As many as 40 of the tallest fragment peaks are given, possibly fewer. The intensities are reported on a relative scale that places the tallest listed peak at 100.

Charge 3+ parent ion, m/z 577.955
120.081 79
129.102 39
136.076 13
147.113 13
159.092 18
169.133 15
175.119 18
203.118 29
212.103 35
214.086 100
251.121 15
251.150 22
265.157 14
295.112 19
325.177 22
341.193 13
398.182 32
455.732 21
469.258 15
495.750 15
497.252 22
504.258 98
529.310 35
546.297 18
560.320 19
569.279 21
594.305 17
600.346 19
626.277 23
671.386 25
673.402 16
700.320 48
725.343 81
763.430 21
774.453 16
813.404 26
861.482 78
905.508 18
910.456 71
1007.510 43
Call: VPNWPMPPLMNNHGK
ID confidence: 0.99
Elemental formula: C78H118N22O19S2 | Calculated monoisotopic mass: 1730.8385 Da | Explained intensity: 53% | Bond coverage: 9 of 14 | From protein: Electron transfer flavoprotein-ubiquinone oxidoreductase (Pden_0425, A1AZ45) | Taxon: Paracoccus denitrificans | Measured neutral mass: 1730.843 Da | Stretches of unproven order: V1-W4, H13-G14
Explained peaks: 129.102: y1-18, 147.113: y1, 159.092: immonium W, 169.133: a2, 212.103: PN internal, 341.193: y3, 398.182: PNW internal, 455.732: y8(2+), 469.258: a4, 495.750: y9-17(2+), 497.252: b4, 504.258: y9(2+), 569.279: y5, 594.305: b5, 626.277: PNWPM internal, 700.320: y6, 725.343: b6, 813.404: y7, 910.456: y8, 1007.510: y9
Looks chimeric with: FM[+15.9949]STLWNLK (2+), giving 295.112: b2, 560.320: y4, 673.402: y5, 774.453: y6, 861.482: y7

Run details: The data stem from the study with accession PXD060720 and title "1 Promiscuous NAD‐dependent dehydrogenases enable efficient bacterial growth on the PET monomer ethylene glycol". The sample was sourced from Paracoccus denitrificans SD1. Experimental condition: material: cells. Digestion was done with trypsin. Mass spectrometer: Orbitrap Exploris 480. Fragmentation method: HCD.